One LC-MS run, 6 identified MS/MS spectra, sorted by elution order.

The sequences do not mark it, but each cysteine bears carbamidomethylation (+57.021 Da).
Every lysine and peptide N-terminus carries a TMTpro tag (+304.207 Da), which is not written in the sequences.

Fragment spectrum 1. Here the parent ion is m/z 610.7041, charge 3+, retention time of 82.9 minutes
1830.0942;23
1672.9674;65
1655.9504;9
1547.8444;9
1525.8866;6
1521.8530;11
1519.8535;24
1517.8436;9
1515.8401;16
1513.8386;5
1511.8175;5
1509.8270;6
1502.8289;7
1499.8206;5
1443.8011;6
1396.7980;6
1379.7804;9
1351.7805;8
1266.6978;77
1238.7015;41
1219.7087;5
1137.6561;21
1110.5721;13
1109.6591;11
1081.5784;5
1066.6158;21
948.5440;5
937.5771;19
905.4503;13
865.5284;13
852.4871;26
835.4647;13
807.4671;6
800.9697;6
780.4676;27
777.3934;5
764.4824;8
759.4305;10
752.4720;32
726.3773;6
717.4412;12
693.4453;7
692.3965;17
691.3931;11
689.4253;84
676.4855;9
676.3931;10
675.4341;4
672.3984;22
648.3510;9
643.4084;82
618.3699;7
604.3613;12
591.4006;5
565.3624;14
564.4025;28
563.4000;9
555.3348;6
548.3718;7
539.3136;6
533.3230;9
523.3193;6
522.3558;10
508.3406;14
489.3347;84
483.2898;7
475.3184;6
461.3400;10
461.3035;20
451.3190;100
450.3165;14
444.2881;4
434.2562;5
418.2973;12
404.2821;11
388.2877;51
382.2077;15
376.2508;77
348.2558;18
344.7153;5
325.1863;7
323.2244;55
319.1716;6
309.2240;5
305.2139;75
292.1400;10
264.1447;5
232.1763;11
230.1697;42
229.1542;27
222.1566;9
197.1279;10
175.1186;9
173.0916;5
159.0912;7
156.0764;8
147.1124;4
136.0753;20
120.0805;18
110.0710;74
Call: RLDYITAEIK
Reliability: confident
Theoretical neutral mass: 1829.0908 Da
Matched intensity: 34%
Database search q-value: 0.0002
Taxon: Mus musculus
Peaks accounted for: 136.0753 -> Y immonium, 305.2139 -> whole tag, 451.3190 -> y(1), 483.2898 -> b(5)++, 564.4025 -> y(2), 672.3984 -> b(3)-NH3, 675.4341 -> y(3)-H2O, 676.3931 -> y(9)-H2O++, 689.4253 -> b(3), 693.4453 -> y(3), 764.4824 -> y(4), 835.4647 -> b(4)-NH3, 852.4871 -> b(4), 865.5284 -> y(5), 948.5440 -> b(5)-NH3, 1066.6158 -> b(6), 1109.6591 -> a(7), 1137.6561 -> b(7), 1238.7015 -> y(8)-H2O, 1266.6978 -> b(8), 1351.7805 -> y(9)-H2O, 1379.7804 -> b(9), 1830.0942 -> precursor

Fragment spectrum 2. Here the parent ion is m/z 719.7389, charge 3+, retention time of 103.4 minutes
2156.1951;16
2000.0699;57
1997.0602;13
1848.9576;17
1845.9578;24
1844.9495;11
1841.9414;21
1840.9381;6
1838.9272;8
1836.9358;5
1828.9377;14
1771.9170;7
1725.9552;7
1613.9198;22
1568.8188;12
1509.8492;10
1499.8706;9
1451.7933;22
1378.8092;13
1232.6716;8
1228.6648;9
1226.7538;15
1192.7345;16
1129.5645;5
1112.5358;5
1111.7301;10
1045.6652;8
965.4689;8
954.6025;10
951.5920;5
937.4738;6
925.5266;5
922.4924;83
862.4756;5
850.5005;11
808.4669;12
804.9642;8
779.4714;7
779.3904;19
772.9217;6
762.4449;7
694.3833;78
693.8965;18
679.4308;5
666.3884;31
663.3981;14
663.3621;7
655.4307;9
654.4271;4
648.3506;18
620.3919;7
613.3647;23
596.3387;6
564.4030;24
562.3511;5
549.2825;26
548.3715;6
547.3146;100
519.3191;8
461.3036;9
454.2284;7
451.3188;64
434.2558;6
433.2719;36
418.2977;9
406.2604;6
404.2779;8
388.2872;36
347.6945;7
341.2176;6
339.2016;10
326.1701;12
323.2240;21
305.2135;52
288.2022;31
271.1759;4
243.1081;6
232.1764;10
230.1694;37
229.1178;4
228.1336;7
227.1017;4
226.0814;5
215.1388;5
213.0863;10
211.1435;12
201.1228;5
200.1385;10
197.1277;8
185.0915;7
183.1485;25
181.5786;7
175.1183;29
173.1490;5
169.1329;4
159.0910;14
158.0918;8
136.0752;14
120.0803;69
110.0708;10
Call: EDVMWFKPVELR
Reliability: confident
Theoretical neutral mass: 2156.1949 Da
Matched intensity: 26%
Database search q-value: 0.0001
Taxon: Mus musculus
Peaks accounted for: 120.0803 -> F immonium, 158.0918 -> y(1)-NH3, 159.0910 -> W immonium, 175.1183 -> y(1), 271.1759 -> y(2)-NH3, 288.2022 -> y(2), 305.2135 -> whole tag, 326.1701 -> int PVE, 406.2604 -> a(1), 434.2558 -> b(1), 549.2825 -> b(2), 596.3387 -> y(5)-NH3, 613.3647 -> y(5), 648.3506 -> b(3), 772.9217 -> b(7)++, 779.3904 -> b(4), 804.9642 -> y(10)++, 862.4756 -> y(11)++, 937.4738 -> a(5), 965.4689 -> b(5), 1045.6652 -> y(6), 1112.5358 -> b(6), 1192.7345 -> y(7), 1378.8092 -> y(8), 1509.8492 -> y(9)
Apparently also in the isolation window: QNFIDPLQNLCDKDLK (4+, m/z 719.16): 451.3188 -> y(1), 547.3146 -> b(2), 564.4030 -> y(2), 679.4308 -> y(3), 694.3833 -> b(3), 922.4924 -> b(5), 1111.7301 -> y(4), 1226.7538 -> y(5), 1499.8706 -> y(7), 1613.9198 -> y(8)

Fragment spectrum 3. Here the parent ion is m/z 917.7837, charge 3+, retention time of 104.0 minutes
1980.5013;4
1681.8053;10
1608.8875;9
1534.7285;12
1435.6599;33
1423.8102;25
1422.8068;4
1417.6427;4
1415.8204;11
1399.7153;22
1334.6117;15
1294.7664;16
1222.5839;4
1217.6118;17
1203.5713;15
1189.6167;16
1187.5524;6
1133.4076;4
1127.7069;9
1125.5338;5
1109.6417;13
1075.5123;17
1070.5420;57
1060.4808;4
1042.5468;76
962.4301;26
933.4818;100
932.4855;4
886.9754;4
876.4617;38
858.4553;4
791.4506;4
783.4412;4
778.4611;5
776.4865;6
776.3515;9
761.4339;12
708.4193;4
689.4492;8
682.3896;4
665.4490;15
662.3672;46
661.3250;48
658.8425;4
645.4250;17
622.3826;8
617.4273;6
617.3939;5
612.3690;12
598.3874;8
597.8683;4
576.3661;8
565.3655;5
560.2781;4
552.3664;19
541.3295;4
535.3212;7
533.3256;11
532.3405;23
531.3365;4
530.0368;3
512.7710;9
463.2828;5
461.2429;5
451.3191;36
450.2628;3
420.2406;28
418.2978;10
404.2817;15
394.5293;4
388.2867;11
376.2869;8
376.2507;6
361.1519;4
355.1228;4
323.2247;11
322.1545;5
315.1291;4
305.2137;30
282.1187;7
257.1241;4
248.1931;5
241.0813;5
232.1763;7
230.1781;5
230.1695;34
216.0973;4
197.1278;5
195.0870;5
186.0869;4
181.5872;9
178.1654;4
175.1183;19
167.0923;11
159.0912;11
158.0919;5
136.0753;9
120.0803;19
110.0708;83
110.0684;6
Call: DLEVDGHFVTMQIWDTAGQER
Reliability: confident
Theoretical neutral mass: 2750.3295 Da
Matched intensity: 61%
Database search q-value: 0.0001
Peaks accounted for: 110.0708 -> H immonium, 120.0803 -> F immonium, 158.0919 -> y(1)-NH3, 159.0912 -> W immonium, 167.0923 -> int GH-CO, 175.1183 -> y(1), 186.0869 -> int GQ, 195.0870 -> int GH, 257.1241 -> int AGQ, 305.2137 -> whole tag, 315.1291 -> int GQE, 361.1519 -> int TMQ, 420.2406 -> b(1), 533.3256 -> b(2), 560.2781 -> y(5), 658.8425 -> b(9)++, 661.3250 -> y(6), 662.3672 -> b(3), 761.4339 -> b(4), 776.3515 -> y(7), 858.4553 -> b(5)-H2O, 876.4617 -> b(5), 933.4818 -> b(6), 962.4301 -> y(8), 1042.5468 -> a(7), 1070.5420 -> b(7), 1075.5123 -> y(9), 1189.6167 -> a(8), 1203.5713 -> y(10), 1217.6118 -> b(8), 1334.6117 -> y(11), 1399.7153 -> b(10)-H2O, 1417.6427 -> y(12)-H2O, 1435.6599 -> y(12), 1534.7285 -> y(13), 1681.8053 -> y(14)

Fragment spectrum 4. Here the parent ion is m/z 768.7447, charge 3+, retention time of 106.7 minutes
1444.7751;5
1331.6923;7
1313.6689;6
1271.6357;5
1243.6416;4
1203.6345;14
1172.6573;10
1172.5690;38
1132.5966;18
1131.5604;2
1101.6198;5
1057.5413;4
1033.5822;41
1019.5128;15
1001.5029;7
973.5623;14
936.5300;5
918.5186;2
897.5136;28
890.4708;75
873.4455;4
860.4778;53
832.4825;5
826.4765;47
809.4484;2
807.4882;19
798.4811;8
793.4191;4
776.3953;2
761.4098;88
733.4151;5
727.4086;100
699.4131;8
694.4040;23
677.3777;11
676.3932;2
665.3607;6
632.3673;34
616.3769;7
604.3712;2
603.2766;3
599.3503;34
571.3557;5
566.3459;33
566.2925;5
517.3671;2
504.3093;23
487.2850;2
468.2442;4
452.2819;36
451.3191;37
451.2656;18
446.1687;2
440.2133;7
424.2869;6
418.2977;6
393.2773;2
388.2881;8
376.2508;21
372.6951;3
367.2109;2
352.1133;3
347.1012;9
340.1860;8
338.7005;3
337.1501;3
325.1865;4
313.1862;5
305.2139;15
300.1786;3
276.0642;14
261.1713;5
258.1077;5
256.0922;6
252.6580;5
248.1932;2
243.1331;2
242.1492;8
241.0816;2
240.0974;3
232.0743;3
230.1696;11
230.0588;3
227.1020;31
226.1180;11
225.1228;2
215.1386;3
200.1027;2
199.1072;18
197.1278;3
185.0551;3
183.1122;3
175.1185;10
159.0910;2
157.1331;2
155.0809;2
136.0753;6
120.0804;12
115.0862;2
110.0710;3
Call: FFQVACDVPELQDK
Reliability: confident
Theoretical neutral mass: 2303.2117 Da
Matched intensity: 51%
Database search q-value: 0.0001
Taxon: Mus musculus
Peaks accounted for: 120.0804 -> F immonium, 197.1278 -> int VP, 199.1072 -> int PE-CO, 215.1386 -> int EL-CO, 225.1228 -> int EL-H2O, 227.1020 -> int PE, 232.0743 -> int AC, 242.1492 -> int LQ, 243.1331 -> int EL, 276.0642 -> int CD, 305.2139 -> whole tag, 338.7005 -> y(3)-H2O++, 340.1860 -> int PEL, 347.1012 -> int ACD, 424.2869 -> a(1), 446.1687 -> int VACD, 451.3191 -> y(1), 452.2819 -> b(1), 468.2442 -> int PELQ, 566.3459 -> y(2), 571.3557 -> a(2), 599.3503 -> b(2), 676.3932 -> y(3)-H2O, 677.3777 -> y(3)-NH3, 694.4040 -> y(3), 699.4131 -> a(3), 727.4086 -> b(3), 798.4811 -> a(4), 807.4882 -> y(4), 809.4484 -> b(4)-NH3, 826.4765 -> b(4), 897.5136 -> b(5), 918.5186 -> y(5)-H2O, 936.5300 -> y(5), 1033.5822 -> y(6), 1057.5413 -> b(6), 1172.5690 -> b(7), 1243.6416 -> a(8), 1271.6357 -> b(8)
Apparently also in the isolation window: AQQEVLQALEPQVDYLR (3+, m/z 768.76): 175.1185 -> y(1), 451.2656 -> y(3), 504.3093 -> b(2), 566.2925 -> y(4), 632.3673 -> b(3), 665.3607 -> y(5), 761.4098 -> b(4), 793.4191 -> y(6), 860.4778 -> b(5), 890.4708 -> y(7), 973.5623 -> b(6), 1019.5128 -> y(8), 1101.6198 -> b(7), 1132.5966 -> y(9), 1172.6573 -> b(8), 1203.6345 -> y(10), 1331.6923 -> y(11), 1444.7751 -> y(12)

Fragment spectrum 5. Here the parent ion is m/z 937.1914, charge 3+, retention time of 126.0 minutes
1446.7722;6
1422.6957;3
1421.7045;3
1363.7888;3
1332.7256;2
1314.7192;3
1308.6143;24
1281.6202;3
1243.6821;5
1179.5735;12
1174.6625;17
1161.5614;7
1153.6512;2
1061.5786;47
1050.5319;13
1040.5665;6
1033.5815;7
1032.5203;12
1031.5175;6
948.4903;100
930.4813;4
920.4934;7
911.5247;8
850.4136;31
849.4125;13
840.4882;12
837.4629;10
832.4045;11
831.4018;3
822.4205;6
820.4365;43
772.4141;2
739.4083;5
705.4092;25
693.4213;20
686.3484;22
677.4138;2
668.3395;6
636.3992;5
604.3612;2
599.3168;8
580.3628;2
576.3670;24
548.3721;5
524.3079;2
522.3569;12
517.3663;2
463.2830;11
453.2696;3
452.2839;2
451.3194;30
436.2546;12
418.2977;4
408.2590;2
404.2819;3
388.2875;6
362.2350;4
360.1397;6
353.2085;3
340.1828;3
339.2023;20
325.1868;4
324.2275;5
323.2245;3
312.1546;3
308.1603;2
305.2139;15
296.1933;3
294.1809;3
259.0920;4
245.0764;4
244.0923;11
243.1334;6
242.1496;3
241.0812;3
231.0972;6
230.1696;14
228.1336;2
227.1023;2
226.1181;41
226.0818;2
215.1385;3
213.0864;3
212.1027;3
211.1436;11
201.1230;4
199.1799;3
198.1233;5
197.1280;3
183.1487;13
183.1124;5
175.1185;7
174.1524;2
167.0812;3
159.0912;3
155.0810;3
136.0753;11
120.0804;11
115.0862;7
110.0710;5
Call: GTLEDQIISANPLLEAFGNAK
Reliability: confident
Theoretical neutral mass: 2808.5519 Da
Matched intensity: 56%
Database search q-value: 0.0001
Peaks accounted for: 120.0804 -> F immonium, 183.1124 -> int IS-H2O, 183.1487 -> int PL-CO, 197.1280 -> int TL-H2O, 201.1230 -> int IS, 211.1436 -> int PL, 212.1027 -> int NP, 215.1385 -> int TL, 242.1496 -> int QI, 243.1334 -> int LE, 244.0923 -> int DQ, 245.0764 -> int ED, 305.2139 -> whole tag, 324.2275 -> int PLL, 325.1868 -> int NPL, 362.2350 -> b(1), 451.3194 -> y(1), 453.2696 -> int PLLE, 463.2830 -> b(2), 522.3569 -> y(2), 524.3079 -> int PLLEA, 548.3721 -> a(3), 576.3670 -> b(3), 636.3992 -> y(3), 677.4138 -> a(4), 693.4213 -> y(4), 705.4092 -> b(4), 820.4365 -> b(5), 840.4882 -> y(5), 911.5247 -> y(6), 920.4934 -> a(6), 930.4813 -> b(6)-H2O, 948.4903 -> b(6), 1033.5815 -> a(7), 1040.5665 -> y(7), 1061.5786 -> b(7), 1153.6512 -> y(8), 1174.6625 -> b(8), 1243.6821 -> b(9)-H2O, 1314.7192 -> b(10)-H2O, 1332.7256 -> b(10), 1363.7888 -> y(10), 1446.7722 -> b(11)

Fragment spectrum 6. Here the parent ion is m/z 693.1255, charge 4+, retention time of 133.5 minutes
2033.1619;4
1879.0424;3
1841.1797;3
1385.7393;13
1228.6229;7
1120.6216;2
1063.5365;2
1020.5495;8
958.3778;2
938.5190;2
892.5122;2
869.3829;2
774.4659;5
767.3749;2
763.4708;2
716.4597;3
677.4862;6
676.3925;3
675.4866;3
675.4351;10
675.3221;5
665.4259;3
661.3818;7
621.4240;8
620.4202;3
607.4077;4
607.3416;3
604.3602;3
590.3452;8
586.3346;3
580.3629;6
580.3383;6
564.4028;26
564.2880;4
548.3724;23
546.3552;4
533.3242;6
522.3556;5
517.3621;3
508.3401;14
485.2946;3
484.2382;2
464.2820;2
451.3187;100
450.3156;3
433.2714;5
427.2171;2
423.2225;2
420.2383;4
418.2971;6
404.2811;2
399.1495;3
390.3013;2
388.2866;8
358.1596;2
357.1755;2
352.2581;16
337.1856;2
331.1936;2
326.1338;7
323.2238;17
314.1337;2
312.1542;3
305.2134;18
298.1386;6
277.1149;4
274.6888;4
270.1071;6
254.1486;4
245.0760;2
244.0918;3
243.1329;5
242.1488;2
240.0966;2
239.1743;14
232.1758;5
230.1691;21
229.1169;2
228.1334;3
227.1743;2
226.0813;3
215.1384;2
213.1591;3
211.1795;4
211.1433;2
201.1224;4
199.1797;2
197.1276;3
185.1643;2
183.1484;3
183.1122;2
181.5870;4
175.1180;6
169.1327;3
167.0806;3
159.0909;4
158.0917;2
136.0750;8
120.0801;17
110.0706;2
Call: DAVALCELFNWLEQEVPK
Reliability: fairly confident
Theoretical neutral mass: 2768.4704 Da
Matched intensity: 33%
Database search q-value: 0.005
Taxon: Mus musculus
Peaks accounted for: 120.0801 -> F immonium, 159.0909 -> W immonium, 242.1488 -> int AVA, 274.6888 -> y(2)++, 305.2134 -> whole tag, 357.1755 -> int QEV, 420.2383 -> b(1), 451.3187 -> y(1), 548.3724 -> y(2), 590.3452 -> b(3), 661.3818 -> b(4), 774.4659 -> b(5), 1063.5365 -> b(7)
Apparently also in the isolation window: LTLMEEVLLLGLK (3+, m/z 694.10): 564.4028 -> y(2), 621.4240 -> y(3), 763.4708 -> b(4), 892.5122 -> b(5), 1120.6216 -> b(7)

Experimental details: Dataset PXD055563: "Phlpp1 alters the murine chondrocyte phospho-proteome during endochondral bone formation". The specimen is from Mus musculus. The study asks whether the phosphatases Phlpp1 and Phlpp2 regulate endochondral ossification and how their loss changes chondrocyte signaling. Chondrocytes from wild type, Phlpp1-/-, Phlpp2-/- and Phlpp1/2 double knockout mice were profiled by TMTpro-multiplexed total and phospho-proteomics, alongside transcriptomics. Experimental condition: material: chondrocytes; extract: total protein (unenriched); fraction: 10. Protease for the digest: trypsin. Run on Orbitrap Fusion Lumos.